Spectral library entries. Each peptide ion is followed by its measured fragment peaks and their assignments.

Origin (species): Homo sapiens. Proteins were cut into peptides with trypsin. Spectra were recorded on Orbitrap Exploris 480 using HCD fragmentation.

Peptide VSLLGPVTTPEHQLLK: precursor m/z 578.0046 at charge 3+
peak 120.081 I=88
peak 129.102 I=100 [y1-H2O]
peak 130.086 I=55 [y1-NH3]
peak 136.076 I=52
peak 147.113 I=87 [y1]
peak 183.076 I=56
peak 200.103 I=48
peak 201.123 I=33
peak 230.077 I=34
peak 248.085 I=29
peak 260.196 I=40 [y2]
peak 282.181 I=49 [b3-H2O]
peak 300.192 I=13 [b3]
peak 310.176 I=13
peak 343.161 I=44
peak 355.069 I=21
peak 356.070 I=22
peak 432.751 I=13 [y7++]
peak 477.282 I=11
peak 497.747 I=11
peak 539.283 I=13
peak 558.198 I=11
peak 567.316 I=14
peak 595.825 I=17
peak 605.306 I=13 [int. PEHQL]
peak 631.857 I=22 [y11++]
peak 632.362 I=38
peak 660.368 I=25 [y12++]
peak 718.387 I=13 [int. PEHQLL]
peak 719.404 I=16
peak 766.902 I=15
peak 828.471 I=12
peak 859.490 I=21
peak 864.495 I=88 [y7]
peak 913.439 I=18
peak 965.543 I=28 [y8]
peak 1060.535 I=22
peak 1066.588 I=60 [y9]
peak 1077.559 I=26
peak 1190.639 I=14
Confidence: 99%

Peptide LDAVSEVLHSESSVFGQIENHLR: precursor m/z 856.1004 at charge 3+
peak 120.081 I=98 [Imm-F]
peak 129.102 I=46
peak 136.076 I=29
peak 147.113 I=23
peak 175.119 I=33 [y1]
peak 185.165 I=61 [int. VL-CO]
peak 201.123 I=30 [a2]
peak 213.159 I=17 [int. VL]
peak 216.098 I=19
peak 229.118 I=100 [b2]
peak 258.145 I=17 [int. AVS]
peak 300.155 I=96 [b3]
peak 316.151 I=14 [int. VSE]
peak 353.219 I=15
peak 371.229 I=23
peak 483.759 I=16 [y8++]
peak 509.242 I=13
peak 539.304 I=31 [y4]
peak 557.294 I=26 [y9++]
peak 651.328 I=15
peak 668.348 I=55 [y5]
peak 781.432 I=50 [y6]
peak 870.425 I=31 [y15++]
peak 909.491 I=22 [y7]
peak 926.971 I=13 [y16++]
peak 966.511 I=99 [y8]
peak 1016.470 I=21
peak 1076.534 I=14
peak 1084.541 I=33 [y19++]
peak 1085.041 I=59 [y19++ M+1]
peak 1113.580 I=80 [y9]
peak 1169.597 I=17 [y21++]
peak 1227.613 I=21
peak 1299.686 I=15 [y11]
peak 1336.634 I=22 [b13-H2O]
peak 1354.648 I=13 [b13]
peak 1386.717 I=17 [y12]
peak 1435.709 I=13 [b14-H2O]
peak 1436.712 I=13 [b14-H2O M+1]
peak 1602.784 I=30 [y14]
Confidence: 99%